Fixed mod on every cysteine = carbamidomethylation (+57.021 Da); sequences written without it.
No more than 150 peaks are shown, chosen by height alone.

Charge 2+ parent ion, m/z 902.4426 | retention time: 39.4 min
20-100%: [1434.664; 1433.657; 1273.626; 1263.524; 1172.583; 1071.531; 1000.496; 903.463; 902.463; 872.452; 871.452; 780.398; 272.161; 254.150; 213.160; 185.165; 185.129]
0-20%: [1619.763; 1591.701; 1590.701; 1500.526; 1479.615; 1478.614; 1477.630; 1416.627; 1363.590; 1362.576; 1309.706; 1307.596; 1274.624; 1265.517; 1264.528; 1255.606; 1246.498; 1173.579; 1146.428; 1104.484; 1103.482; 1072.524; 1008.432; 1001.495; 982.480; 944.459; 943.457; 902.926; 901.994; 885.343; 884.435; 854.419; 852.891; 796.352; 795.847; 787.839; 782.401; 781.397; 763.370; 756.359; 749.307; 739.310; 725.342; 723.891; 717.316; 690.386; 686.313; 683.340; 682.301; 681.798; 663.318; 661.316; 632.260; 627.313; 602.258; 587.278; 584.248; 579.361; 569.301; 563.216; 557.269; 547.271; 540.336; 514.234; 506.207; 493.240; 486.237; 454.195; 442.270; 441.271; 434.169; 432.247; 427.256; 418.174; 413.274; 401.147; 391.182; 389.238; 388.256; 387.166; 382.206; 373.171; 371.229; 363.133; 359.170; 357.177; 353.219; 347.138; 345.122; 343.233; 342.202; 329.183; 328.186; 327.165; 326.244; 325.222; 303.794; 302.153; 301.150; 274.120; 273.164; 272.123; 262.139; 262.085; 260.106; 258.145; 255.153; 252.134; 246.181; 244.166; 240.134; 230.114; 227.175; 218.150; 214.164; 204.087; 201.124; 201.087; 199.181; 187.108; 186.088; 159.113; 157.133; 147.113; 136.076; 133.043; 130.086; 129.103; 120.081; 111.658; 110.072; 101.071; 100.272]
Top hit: IASVCTTAEPLNGVEDK - firm
Chemical formula: C75H126N20O29S
Calculated monoisotopic mass: 1802.8720 Da
Bonds covered: 13 of 16
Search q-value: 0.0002
From protein: Dipeptidyl peptidase 3 (LOC116306260, A0A6P8IXL7)
Position in protein: 226-242
Residues the ladder does not order: I1-A2, P10-L11, G13-V14
Peak identities: 129.103 y1-H2O; 130.086 y1-NH3; 133.043 imm. C(cam); 147.113 y1; 157.133 a2; 159.113 internal SV-CO; 185.129 b2; 187.108 internal SV; 201.087 internal AE; 240.134 internal ASV-H2O; 244.166 a3; 254.150 b3-H2O; 255.153 b3-H2O iso1; 258.145 internal ASV; 260.106 internal VC; 262.085 internal CT; 262.139 y2; 272.161 b3; 273.164 b3 iso1; 343.233 a4; 345.122 internal CTT-H2O; 347.138 internal SVC; 353.219 b4-H2O; 363.133 internal CTT; 371.229 b4; 373.171 y3-H2O; 382.206 internal PLNG; 391.182 y3; 418.174 internal ASVC; 434.169 internal CTTA; 547.271 y5; 661.316 y6; 854.419 y8-NH3; 871.452 y8; 872.452 y8 iso1; 982.480 y9-H2O; 1000.496 y9; 1001.495 y9 iso1; 1071.531 y10; 1172.583 y11; 1173.579 y11 iso1; 1255.606 y12-H2O; 1273.626 y12; 1274.624 y12 iso1; 1416.627 y13-NH3; 1433.657 y13; 1434.664 y13 iso1; 1619.763 y15

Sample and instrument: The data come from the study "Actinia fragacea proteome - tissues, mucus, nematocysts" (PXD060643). This one is from Actinia fragacea. Proteins were subjected to digestion with trypsin. The spectra come from Q Exactive HF, and fragmentation was by HCD.